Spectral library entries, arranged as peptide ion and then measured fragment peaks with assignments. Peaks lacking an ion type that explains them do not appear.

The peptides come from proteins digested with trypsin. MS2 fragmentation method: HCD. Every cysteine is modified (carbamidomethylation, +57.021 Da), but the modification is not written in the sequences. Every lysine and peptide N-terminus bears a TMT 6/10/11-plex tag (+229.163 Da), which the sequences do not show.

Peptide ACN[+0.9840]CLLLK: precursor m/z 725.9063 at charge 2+
- {1150.61, 6.9} "y7"
- {1075.54, 18.0} "b7"
- {1047.55, 3.3} "a7"
- {990.58, 6.2} "y6"
- {962.46, 48.8} "b6"
- {934.46, 12.3} "a6"
- {875.55, 17.9} "y5"
- {849.37, 55.1} "b5"
- {821.38, 29.7} "a5"
- {736.29, 48.6} "b4"
- {715.52, 8.2} "y4"
- {708.29, 18.5} "a4"
- {602.44, 19.2} "y3"
- {576.26, 56.5} "b3"
- {549.17, 5.2} "internal CN[+0.9840]CL"
- {489.36, 32.2} "y2"
- {461.23, 8.0} "b2"
- {436.09, 8.9} "internal CN[+0.9840]C"
- {433.24, 6.7} "a2"
- {389.15, 3.2} "internal N[+0.9840]CL"
- {387.20, 4.0} "internal CLL"
- {376.27, 38.1} "y1"
- {301.21, 24.1} "b1"
- {276.06, 5.1} "internal CN[+0.9840]"
- {274.12, 2.7} "internal CL"
- {273.21, 17.0} "a1"
- {246.12, 1.9} "internal CL-CO"
- {230.17, 100.0} "intact tag"
- {133.04, 3.8} "immonium C(cam)"
Chance of being right: 0.99

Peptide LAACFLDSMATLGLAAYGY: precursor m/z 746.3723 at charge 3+
- {1392.68, 10.8} "b11-H2O"
- {1309.64, 5.2} "b10"
- {1238.60, 9.3} "b9"
- {1220.59, 6.3} "b9-H2O"
- {1107.56, 32.3} "b8"
- {1089.55, 31.6} "b8-H2O"
- {1020.53, 36.5} "b7"
- {905.50, 25.0} "b6"
- {792.42, 92.3} "b5"
- {764.43, 15.4} "a5"
- {645.35, 80.4} "b4"
- {617.36, 12.3} "a4"
- {485.33, 32.0} "b3"
- {414.29, 14.5} "b2"
- {402.16, 5.1} "y3"
- {376.18, 7.0} "internal FLD"
- {343.25, 11.4} "b1"
- {292.12, 19.8} "internal AYG"
- {272.16, 6.7} "internal TLG"
- {242.15, 11.6} "internal GLA"
- {239.10, 25.0} "y2"
- {230.17, 11.0} "intact tag"
- {221.09, 11.4} "y2-H2O"
- {203.07, 6.3} "internal DS"
- {182.08, 42.5} "y1"
- {173.09, 5.1} "internal AT"
- {171.11, 6.7} "internal LG"
- {143.12, 7.0} "internal LG-CO"
- {136.07, 100.0} "immonium Y"
- {133.04, 9.8} "immonium C(cam)"
- {120.08, 66.3} "immonium F"
Chance of being right: 0.99

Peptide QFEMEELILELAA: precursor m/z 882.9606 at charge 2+
- {1362.71, 1.4} "b9"
- {1249.62, 11.7} "b8"
- {1221.63, 1.1} "a8"
- {1136.54, 57.1} "b7"
- {1118.53, 2.2} "b7-H2O"
- {1108.55, 6.5} "a7"
- {1023.46, 100.0} "b6"
- {1005.45, 1.4} "b6-H2O"
- {995.46, 7.7} "a6"
- {894.41, 28.5} "b5"
- {866.42, 2.5} "a5"
- {765.37, 22.1} "b4"
- {747.36, 1.0} "b4-H2O"
- {737.38, 1.3} "a4"
- {634.33, 19.3} "b3"
- {606.34, 1.3} "a3"
- {505.29, 2.9} "b2"
- {390.13, 2.5} "internal EME"
- {358.23, 3.8} "b1"
- {356.21, 2.1} "internal ELI"
- {261.09, 2.5} "internal EM"
- {259.09, 6.2} "internal EE"
- {243.13, 9.3} "internal EL"
- {241.08, 2.0} "internal EE-H2O"
- {230.17, 3.3} "intact tag"
- {227.17, 3.1} "internal LI"
- {215.14, 5.5} "internal EL-CO"
- {199.18, 3.5} "internal LI-CO"
- {185.13, 2.5} "internal LA"
- {161.09, 2.0} "y2"
- {157.13, 2.2} "internal LA-CO"
- {120.08, 3.7} "immonium F"
Chance of being right: 0.99

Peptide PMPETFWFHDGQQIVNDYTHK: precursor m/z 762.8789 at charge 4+
- {1265.61, 9.0} "b8"
- {1118.54, 8.9} "b7"
- {1105.58, 5.8} "y7"
- {1006.51, 5.5} "y6"
- {932.47, 17.2} "b6"
- {915.92, 7.7} "b13++"
- {904.47, 6.5} "a6"
- {851.89, 7.3} "b12++"
- {785.40, 12.3} "b5"
- {777.44, 5.6} "y4"
- {684.35, 7.3} "b4"
- {614.38, 11.2} "y3"
- {513.33, 16.7} "y2"
- {458.26, 10.4} "b2"
- {376.27, 48.2} "y1"
- {257.17, 10.1} "y2++"
- {230.17, 50.3} "intact tag"
- {159.09, 37.1} "immonium W"
- {136.07, 14.1} "immonium Y"
- {120.08, 36.8} "immonium F"
- {110.07, 100.0} "immonium H"
Chance of being right: 0.98